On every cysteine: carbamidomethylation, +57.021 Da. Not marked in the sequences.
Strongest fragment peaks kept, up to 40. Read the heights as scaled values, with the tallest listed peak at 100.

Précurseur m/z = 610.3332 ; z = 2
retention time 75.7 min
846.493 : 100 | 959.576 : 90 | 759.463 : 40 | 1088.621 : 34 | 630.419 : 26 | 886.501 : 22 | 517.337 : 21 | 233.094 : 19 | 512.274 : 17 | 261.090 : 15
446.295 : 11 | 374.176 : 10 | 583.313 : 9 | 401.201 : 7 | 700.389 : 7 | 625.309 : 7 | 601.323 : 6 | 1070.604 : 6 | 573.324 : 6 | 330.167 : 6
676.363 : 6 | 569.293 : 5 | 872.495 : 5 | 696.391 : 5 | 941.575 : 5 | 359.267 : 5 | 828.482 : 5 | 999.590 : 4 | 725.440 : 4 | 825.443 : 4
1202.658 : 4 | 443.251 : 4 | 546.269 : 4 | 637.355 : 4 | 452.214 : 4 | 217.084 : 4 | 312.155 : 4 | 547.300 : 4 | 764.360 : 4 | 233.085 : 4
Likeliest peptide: MELSELASLVK
Conf.: confident, 99%
Mods: none; Molecular formula: C53H94N12O18S; Precursor error: -0.9 ppm; Backbone bonds with an ion: 8 of 10; Observed mass: 1218.652 Da; Order not shown by the fragments: L9-K11
Peak assignments: 359.267: y3 +LVK; 446.295: y4 +S; 517.337: y5 +A; 630.419: y6 +L; 759.463: y7 +E; 846.493: y8 +S; 959.576: y9 +L; 1088.621: y10 +E; 261.090: b2 +ME; 374.176: b3 +L; 828.482: y8-H2O; 941.575: y9-H2O; 1070.604: y10-H2O; 233.094: a2; 601.323: prec-H2O++; 217.084: internal SE; 312.155: internal ELS-H2O; 330.167: internal ELS; 401.201: internal SELA; 443.251: internal LSEL

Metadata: The sample is from Adineta vaga. Sample conditions: material: whole animal soluble protein extract. For digestion, trypsin was used. Mass spectrometer: timsTOF Pro.